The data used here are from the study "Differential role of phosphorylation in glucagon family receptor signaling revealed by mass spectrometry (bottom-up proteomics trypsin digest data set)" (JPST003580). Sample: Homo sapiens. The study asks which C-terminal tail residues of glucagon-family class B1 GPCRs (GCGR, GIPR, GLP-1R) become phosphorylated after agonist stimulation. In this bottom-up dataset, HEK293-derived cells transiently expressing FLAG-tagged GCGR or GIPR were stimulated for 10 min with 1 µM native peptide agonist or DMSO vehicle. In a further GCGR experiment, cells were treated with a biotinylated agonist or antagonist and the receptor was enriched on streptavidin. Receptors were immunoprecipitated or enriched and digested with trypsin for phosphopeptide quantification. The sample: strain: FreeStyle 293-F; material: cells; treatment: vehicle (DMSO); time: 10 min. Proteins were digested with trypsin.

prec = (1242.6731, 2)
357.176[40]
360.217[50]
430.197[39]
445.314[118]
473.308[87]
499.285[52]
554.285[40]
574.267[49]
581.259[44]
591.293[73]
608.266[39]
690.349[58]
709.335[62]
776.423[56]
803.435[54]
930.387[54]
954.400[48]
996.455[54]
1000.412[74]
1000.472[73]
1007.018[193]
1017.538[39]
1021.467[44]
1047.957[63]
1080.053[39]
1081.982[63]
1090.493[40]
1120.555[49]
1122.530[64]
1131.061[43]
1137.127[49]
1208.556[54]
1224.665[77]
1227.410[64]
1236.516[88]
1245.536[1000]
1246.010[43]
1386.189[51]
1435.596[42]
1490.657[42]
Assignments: 591.29: y_5 | 690.35: y_6 | 803.44: y_7 | 1080.05: y_21^2 | 473.31: b_4 | 574.27: y_5-17 | 445.31: a_4
Shortlist: {"VLIFPPAADQVATGTVTIVC[Carbamidomethyl]VANK": 0.60}
Observed mass: 2483.332 Da